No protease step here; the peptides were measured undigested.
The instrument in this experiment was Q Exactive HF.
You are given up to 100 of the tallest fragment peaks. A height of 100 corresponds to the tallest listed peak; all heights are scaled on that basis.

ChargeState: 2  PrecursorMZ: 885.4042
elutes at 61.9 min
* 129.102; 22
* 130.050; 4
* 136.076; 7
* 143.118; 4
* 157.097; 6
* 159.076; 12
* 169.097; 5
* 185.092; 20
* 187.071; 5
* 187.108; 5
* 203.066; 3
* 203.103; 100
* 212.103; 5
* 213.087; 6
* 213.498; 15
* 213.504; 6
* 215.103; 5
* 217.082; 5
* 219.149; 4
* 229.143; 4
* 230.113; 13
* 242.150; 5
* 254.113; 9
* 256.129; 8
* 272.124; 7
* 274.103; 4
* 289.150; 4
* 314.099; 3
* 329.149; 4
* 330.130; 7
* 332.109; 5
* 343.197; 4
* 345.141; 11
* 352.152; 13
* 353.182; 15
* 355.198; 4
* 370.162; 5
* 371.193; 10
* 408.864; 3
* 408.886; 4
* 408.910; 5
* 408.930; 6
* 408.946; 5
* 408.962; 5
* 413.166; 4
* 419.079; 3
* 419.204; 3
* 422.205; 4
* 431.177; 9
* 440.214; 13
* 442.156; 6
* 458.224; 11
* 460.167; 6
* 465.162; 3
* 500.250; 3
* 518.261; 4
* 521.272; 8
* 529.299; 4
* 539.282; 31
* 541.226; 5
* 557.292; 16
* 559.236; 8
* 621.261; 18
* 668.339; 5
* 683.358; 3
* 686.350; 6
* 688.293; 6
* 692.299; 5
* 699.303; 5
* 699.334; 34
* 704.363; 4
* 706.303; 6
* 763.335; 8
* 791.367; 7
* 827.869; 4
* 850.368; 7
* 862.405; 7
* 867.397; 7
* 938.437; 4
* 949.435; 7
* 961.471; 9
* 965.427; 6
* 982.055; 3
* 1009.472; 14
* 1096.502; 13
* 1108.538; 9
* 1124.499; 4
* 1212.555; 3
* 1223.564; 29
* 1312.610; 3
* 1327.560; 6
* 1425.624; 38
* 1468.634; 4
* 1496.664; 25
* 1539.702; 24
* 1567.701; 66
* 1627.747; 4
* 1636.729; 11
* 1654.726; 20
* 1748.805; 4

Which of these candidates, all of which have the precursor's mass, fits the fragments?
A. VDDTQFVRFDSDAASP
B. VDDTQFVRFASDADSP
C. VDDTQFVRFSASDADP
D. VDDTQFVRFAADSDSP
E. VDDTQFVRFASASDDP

Answer A: VDDTQFVRFDSDAASP.

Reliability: 99%
Assigned peaks:
203.103  y2
1567.701  b14
1425.624  b12
1223.564  b10
1496.664  b13
1539.702  a14
1654.726  b15
185.092  y2-H2O
230.113  int TQ
159.076  int AS
1636.729  b15-H2O
345.141  int DTQ
431.177  b4
961.471  b8
1108.538  b9
559.236  b5
256.129  y3-H2O
330.130  b3
688.293  b6-H2O
706.303  b6
965.427  y9
460.167  int DDTQ
215.103  b2
212.103  int TQ-H2O
187.108  a2
217.082  int DT
332.109  int DDT
187.071  int DA
541.226  b5-H2O
827.869  b15(2+)
274.103  int SDA
413.166  b4-H2O
465.162  int FDSD
314.099  int DDT-H2O
203.066  int DS
419.204  int RFD